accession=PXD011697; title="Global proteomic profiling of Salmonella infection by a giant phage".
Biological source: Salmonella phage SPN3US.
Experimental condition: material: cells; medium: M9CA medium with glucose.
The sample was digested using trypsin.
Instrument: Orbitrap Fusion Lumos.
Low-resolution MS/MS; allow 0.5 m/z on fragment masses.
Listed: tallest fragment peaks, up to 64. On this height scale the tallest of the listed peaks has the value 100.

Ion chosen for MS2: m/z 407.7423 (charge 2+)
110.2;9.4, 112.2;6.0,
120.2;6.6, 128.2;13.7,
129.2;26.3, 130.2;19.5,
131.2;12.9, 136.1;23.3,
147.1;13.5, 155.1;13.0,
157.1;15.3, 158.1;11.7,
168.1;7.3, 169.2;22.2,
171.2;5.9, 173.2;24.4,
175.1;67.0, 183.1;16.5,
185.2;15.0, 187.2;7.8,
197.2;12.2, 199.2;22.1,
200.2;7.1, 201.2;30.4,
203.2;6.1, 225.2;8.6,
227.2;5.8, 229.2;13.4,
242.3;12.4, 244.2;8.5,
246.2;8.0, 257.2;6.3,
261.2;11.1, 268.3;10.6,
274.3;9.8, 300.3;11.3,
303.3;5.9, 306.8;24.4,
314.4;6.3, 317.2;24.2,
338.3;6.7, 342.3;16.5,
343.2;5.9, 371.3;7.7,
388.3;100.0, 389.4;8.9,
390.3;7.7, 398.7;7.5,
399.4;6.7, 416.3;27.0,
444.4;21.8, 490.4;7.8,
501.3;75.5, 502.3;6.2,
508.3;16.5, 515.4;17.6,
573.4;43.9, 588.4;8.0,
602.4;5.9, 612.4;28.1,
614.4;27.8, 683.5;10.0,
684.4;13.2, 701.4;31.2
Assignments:
y1+ +R 175.1
y2+ +A 246.2
y3+ +A 317.2
y4+ +A 388.3
y5+ +I 501.3
y6+ +I 614.4
b2+ +EA 201.2
y1-H2O+ 157.1
y4-NH3+ 371.3
b2-H2O+ 183.1
a2+ 173.2
a7+ 612.4
y4+ iso1 389.4
y5+ iso1 502.3
Suggested sequence: EAIIAAAR
Certainty: 99%
Mods: none
Calculated mass: 813.4709 Da
Cleavages seen: 6 of 7
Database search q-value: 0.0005
Stretches of unproven order: E1-A2